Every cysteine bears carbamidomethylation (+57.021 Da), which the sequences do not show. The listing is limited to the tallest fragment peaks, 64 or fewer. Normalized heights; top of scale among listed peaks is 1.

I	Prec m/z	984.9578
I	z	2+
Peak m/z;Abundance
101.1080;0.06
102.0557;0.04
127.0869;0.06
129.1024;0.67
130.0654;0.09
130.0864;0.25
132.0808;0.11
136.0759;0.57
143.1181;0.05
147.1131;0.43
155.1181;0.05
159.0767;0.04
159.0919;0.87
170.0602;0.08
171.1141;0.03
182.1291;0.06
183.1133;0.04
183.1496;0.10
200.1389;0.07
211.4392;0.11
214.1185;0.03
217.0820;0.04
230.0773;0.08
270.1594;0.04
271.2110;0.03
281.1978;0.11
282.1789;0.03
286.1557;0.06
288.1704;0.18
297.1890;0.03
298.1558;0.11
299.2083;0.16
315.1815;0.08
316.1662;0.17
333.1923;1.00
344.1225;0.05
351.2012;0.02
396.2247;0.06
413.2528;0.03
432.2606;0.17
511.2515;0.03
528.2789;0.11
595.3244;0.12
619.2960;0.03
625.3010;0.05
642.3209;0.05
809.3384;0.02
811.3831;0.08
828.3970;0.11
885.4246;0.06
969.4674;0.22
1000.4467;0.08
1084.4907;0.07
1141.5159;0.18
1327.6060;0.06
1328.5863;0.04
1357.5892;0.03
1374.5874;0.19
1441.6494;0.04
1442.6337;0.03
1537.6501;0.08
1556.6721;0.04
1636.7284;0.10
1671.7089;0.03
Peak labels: 147.1131 -> y1+ +K | 333.1923 -> y2+ +W | 432.2606 -> y3+ +V | 595.3244 -> y4+ +Y | 969.4674 -> y8+ | 1084.4907 -> y9+ +N[Deamidated] | 1141.5159 -> y10+ +G | 1327.6060 -> y11+ +W | 1441.6494 -> y12+ +N | 1556.6721 -> y13+ +D | 200.1389 -> b2+ +KA | 299.2083 -> b3+ +V | 413.2528 -> b4+ +N | 528.2789 -> b5+ +D | 642.3209 -> b6+ +N | 828.3970 -> b7+ +W | 885.4246 -> b8+ +G | 1000.4467 -> b9+ +N[Deamidated] | 1374.5874 -> b13+ | 1537.6501 -> b14+ +Y | 1636.7284 -> b15+ +V | 129.1024 -> y1-H2O+ | 130.0864 -> y1-NH3+ | 315.1815 -> y2-H2O+ | 316.1662 -> y2-NH3+ | 182.1291 -> b2-H2O+ | 183.1133 -> b2-NH3+ | 281.1978 -> b3-H2O+ | 282.1789 -> b3-NH3+ | 396.2247 -> b4-NH3+ | 511.2515 -> b5-NH3+ | 625.3010 -> b6-NH3+ | 101.1080 -> a1+ | 271.2110 -> a3+ | 143.1181 -> int AV-CO | 159.0767 -> int GT | 171.1141 -> int AV | 214.1185 -> int VN | 217.0820 -> int SE | 230.0773 -> int ND | 286.1557 -> int VW | 344.1225 -> int NDN | 102.0557 -> immonium E | 136.0759 -> immonium Y | 159.0919 -> immonium W
Assignment: KAVNDNWGN[Deamidated]GTSEYVWK (prob. 99%)
Calculated mass: 1967.9014 Da
Share of listed intensity explained: 85%
Residues the ladder does not order: K1-A2, G10-E13

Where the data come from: The sample was sourced from Cupriavidus necator H16. Promoter pull-down assays with crude protein extracts of a Ralstonia eutropha (Cupriavidus necator) H16-derived PHA copolymer-producing strain were used to find putative transcriptional regulators of the phasin gene phaP1 and the depolymerase genes phaZ3 and phaZ5. Extracts came from the growth phase (24 h, basal PHA) and the PHA-accumulation phase (72 h) on canola oil. Experimental condition: strain: Re2058/pCB113 (derived from H16); material: promoter pull-down eluate from crude protein extract; medium: mineral salts medium with canola oil and urea; treatment: promoter DNA pull-down. The digestion used trypsin. Instrument: Q Exactive HF. Fragment m/z values are singly charged equivalents where a charge could be assigned, and as recorded otherwise.